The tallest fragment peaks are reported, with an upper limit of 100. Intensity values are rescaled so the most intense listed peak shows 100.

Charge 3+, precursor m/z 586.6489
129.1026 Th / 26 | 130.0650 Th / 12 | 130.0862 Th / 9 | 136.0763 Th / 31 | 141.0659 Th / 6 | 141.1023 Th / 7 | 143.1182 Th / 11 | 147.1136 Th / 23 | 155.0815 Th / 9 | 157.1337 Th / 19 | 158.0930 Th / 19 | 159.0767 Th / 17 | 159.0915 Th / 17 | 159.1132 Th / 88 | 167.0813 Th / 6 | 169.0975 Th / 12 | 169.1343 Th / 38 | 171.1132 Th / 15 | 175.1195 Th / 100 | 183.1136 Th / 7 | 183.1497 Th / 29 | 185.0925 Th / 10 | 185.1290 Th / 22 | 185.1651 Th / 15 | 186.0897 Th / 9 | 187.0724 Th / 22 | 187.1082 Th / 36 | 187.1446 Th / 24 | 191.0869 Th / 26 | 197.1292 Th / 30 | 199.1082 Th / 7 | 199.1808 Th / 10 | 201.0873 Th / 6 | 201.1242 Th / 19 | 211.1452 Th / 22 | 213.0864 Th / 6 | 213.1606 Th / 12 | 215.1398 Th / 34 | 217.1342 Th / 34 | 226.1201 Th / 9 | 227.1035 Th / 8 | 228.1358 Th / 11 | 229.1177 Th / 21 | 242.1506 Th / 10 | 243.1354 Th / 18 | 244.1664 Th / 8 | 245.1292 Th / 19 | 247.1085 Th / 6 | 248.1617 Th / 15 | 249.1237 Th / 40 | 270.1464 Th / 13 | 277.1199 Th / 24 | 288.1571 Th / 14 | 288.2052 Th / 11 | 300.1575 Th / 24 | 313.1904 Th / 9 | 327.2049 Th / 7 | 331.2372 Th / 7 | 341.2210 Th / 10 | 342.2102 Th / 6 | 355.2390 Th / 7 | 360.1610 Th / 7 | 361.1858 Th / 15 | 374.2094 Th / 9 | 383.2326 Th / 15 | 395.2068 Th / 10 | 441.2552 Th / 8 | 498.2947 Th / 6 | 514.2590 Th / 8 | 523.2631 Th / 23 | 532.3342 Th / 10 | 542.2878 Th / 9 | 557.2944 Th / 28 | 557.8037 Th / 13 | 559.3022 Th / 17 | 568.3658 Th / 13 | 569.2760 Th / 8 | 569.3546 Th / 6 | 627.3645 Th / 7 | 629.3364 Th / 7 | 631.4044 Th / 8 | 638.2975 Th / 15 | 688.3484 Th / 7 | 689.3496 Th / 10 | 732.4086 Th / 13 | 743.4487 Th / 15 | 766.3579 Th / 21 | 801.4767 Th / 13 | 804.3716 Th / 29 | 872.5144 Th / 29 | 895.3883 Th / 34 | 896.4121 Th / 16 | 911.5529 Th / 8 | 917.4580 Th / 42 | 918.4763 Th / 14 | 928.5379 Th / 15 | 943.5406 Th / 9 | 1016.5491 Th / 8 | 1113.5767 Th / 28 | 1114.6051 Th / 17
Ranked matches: {"SVTLPFPVIDNDELAK": "99%"}
Molecular formula: C80H128N18O26
Matched intensity: 24%
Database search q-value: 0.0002
Residues the ladder does not order: S1-V2, L4-P5, P7-V8, N11-E13, L14-A15
Assigned peaks:
a2 159.1132
y8 917.4580
b2 187.1082
y7 804.3716
y10^2+ 557.2944
y10 1113.5767
y1-H2O 129.1026
y1 147.1136
y2-NH3 201.1242
b4-H2O 383.2326
b3 288.1571
b3-H2O 270.1464
b2-H2O 169.0975
y6 689.3496
y1-NH3 130.0862
y3 331.2372
b5 498.2947

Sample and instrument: The analysed material came from Streptomyces rimosus subsp. rimosus. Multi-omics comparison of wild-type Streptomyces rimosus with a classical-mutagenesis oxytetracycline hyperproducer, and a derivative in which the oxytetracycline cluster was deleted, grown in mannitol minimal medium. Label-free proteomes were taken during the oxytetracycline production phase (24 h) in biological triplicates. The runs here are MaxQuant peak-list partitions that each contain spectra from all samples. Recorded for this sample: material: cells. For digestion, trypsin was used. What were the spectra measured on? Q Exactive HF. Multiply charged fragments may be listed at their singly charged m/z, since the data were charge-deconvoluted.